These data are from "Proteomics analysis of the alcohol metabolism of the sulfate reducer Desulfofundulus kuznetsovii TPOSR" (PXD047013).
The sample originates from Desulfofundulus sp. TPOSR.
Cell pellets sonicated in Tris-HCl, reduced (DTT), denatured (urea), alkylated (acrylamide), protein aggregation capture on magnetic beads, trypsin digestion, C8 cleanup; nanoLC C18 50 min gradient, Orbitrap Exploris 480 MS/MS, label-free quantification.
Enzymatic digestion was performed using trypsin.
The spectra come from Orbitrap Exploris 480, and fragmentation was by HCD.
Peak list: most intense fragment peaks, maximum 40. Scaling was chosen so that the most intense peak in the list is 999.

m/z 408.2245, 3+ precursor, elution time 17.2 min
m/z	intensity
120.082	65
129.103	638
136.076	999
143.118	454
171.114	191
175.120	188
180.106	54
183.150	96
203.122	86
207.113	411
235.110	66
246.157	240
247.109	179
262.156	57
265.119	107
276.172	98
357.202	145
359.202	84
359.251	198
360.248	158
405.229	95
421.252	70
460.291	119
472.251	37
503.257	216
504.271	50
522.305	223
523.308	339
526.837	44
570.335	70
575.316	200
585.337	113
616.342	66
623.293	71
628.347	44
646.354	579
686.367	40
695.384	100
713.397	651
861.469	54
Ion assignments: {"imm F": 120.082, "imm Y": 136.076, "internal-IG-CO": 143.118, "internal-IG": 171.114, "y(1)": 175.120, "y(3)^2": 180.106, "a(2)": 207.113, "b(2)": 235.110, "y(2)": 262.156, "internal-FK": 276.172, "y(7)^2": 357.202, "y(3)": 359.202, "y(8)^2": 421.252, "b(9)-H2O^2": 472.251, "y(5)": 503.257, "y(6)": 616.342, "y(7)-H2O": 695.384, "y(7)": 713.397}
Sequence: AYFKPIGSPSR
Posterior probability: 99%
Other contenders: none
Chemical formula: C57H87N15O15; Error: +0.9 ppm; Matched intensity: 51%; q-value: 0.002; From protein: DRTGG domain-containing protein (SAMN02745219_01242, A0A1M6EMC6); Position in protein: 33-43; Order taken from the database: A1-Y2, G7-S8